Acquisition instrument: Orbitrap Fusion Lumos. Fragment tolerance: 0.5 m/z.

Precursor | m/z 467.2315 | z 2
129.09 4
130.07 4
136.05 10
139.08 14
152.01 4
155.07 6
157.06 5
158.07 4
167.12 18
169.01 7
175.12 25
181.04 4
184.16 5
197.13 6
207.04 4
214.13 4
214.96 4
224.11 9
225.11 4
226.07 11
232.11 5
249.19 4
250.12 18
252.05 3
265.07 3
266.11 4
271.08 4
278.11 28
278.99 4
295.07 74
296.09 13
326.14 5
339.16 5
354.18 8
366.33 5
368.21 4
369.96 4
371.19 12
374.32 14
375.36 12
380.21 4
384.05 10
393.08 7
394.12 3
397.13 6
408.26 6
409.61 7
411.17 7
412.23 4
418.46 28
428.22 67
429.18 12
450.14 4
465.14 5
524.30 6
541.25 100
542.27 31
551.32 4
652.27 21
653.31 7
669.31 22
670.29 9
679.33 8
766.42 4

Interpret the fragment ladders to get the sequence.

Neutral mass 932.448 Da (precursor m/z 467.2315, 2+).

y ions read from the C-terminal end; the starting point is water plus a proton (19.018):
y1 175.12: +156.10 = R
y3 371.19: +196.07 = perhaps P + V (order unknown)
y4 428.22: +57.03 = G
y5 541.25: +113.03 = L/I
y6 669.31: +128.06 = K/Q
y7 766.42: +97.11 = P
The whole peptide (MH+) lies 167.04 above the last y ion, matching an unread stretch

b series, N-terminal end first, starting from the mass of a proton (1.007):
b2 265.07: +264.06 = perhaps T + Y (order unknown)
b3 393.08: +128.01 = K/Q

Putting the steps together: (167.04 Da)P(K/Q)LG(196.07 Da)R. This is not a full sequence. L stands for leucine or isoleucine, which have the same mass.

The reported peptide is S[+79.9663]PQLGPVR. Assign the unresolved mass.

- S[+79.9663]: calculated 166.998, observed 167.04
- PV: calculated 196.121, observed 196.07
Total: 932.448 Da calculated, 932.448 Da from the precursor.

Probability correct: 0.99
Annotation:
ion	m/z
y1-H2O	157.06
b2-H3PO4	167.12
y1	175.12
b2	265.07
b3-H3PO4	295.07
y3-NH3	354.18
y3	371.19
b3	393.08
b4-H3PO4	408.26
y4-NH3	411.17
parent-H3PO4++	418.46
y4	428.22
y4 isotope	429.18
b5-H3PO4	465.14
y5-NH3	524.30
y5	541.25
y5 isotope	542.27
y6-NH3	652.27
y6-NH3 isotope	653.31
y6	669.31
y6 isotope	670.29
y7	766.42